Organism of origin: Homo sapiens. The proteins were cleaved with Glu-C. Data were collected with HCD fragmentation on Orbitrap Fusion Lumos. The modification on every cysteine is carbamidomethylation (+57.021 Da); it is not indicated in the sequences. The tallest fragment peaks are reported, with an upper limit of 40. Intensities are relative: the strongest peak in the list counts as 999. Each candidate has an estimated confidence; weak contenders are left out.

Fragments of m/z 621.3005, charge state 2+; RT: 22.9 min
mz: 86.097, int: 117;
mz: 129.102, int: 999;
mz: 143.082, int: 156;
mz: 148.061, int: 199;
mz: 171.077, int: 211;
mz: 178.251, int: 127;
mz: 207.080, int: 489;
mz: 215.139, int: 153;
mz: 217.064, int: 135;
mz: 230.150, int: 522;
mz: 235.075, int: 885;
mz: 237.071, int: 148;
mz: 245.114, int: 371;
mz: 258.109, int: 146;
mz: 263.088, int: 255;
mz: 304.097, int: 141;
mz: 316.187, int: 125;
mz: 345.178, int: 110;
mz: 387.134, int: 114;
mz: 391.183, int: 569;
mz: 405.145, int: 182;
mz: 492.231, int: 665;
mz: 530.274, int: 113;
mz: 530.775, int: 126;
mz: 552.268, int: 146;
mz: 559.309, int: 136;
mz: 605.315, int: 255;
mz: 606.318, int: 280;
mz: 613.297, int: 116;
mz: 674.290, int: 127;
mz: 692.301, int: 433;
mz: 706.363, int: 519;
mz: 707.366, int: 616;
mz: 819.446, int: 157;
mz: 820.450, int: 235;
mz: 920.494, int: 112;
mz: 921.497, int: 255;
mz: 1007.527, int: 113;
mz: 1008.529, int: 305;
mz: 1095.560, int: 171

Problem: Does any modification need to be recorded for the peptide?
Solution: Yes, this peptide carries oxidation on M1.

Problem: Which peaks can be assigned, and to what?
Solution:
mz,ion
148.061,y1
263.088,y2
391.183,y3
492.231,y4
605.315,y5
706.363,y6
819.446,y7
920.494,y8
1007.527,y9
235.075,b2
171.077,b2-CH4SO
217.064,b2-H2O
258.109,b3-CH4SO
304.097,b3-H2O
405.145,b4-H2O
207.080,a2
215.139,int TL
230.150,int TK
316.187,int TLT
345.178,int TKD
86.097,L/I immonium

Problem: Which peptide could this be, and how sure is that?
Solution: M(+15.99)SSTLTLTKDE
Posterior probability: 99%

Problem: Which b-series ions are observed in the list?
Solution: b2.